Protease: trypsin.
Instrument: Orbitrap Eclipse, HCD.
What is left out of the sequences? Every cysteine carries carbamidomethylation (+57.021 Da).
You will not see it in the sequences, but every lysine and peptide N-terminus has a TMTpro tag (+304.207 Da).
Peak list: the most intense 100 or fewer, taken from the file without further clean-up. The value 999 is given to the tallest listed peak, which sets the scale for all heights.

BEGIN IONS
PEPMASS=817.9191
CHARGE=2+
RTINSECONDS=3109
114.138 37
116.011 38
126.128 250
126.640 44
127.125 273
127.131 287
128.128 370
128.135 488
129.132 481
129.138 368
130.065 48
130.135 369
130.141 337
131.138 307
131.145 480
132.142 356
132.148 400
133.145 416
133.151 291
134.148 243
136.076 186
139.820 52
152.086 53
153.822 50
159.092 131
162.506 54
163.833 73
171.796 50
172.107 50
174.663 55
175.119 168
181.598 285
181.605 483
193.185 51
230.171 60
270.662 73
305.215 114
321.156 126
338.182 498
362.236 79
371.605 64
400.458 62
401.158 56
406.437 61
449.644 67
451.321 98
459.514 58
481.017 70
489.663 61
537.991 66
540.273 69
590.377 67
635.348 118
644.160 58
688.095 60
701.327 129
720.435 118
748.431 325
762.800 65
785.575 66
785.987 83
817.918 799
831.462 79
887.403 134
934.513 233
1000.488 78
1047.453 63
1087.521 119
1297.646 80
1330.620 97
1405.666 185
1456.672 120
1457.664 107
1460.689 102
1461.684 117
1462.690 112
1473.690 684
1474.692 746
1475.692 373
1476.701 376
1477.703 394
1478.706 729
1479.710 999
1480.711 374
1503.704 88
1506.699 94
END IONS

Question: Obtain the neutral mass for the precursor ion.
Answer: Evaluating 2 × (m/z − 1.00728) gives 1633.824 Da.

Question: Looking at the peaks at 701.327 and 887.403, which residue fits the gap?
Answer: Observed difference: 186.076. Matching residue: tryptophan (W). Residue mass: 186.079.

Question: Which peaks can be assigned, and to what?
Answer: 175.119 (y1) | 338.182 (y2) | 701.327 (y5) | 887.403 (y6) | 1000.488 (y7) | 1087.521 (y8) | 362.236 (b1) | 635.348 (b3) | 748.431 (b4) | 934.513 (b5) | 1297.646 (b8) | 321.156 (y2-17) | 720.435 (a4) | 817.918 (parent^2) | 136.076 (imm Y) | 159.092 (imm W) | 305.215 (whole tag) | 126.128 (tag reporter) | 127.125 (tag reporter) | 127.131 (tag reporter) | 128.128 (tag reporter) | 128.135 (tag reporter) | 129.132 (tag reporter) | 129.138 (tag reporter) | 130.135 (tag reporter) | 130.141 (tag reporter) | 131.138 (tag reporter) | 131.145 (tag reporter) | 132.142 (tag reporter) | 132.148 (tag reporter) | 133.145 (tag reporter) | 133.151 (tag reporter) | 134.148 (tag reporter)

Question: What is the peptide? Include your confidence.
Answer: GWSLWYAEYR
ID confidence: 99%

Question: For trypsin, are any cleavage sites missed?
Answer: Missed cleavages: none.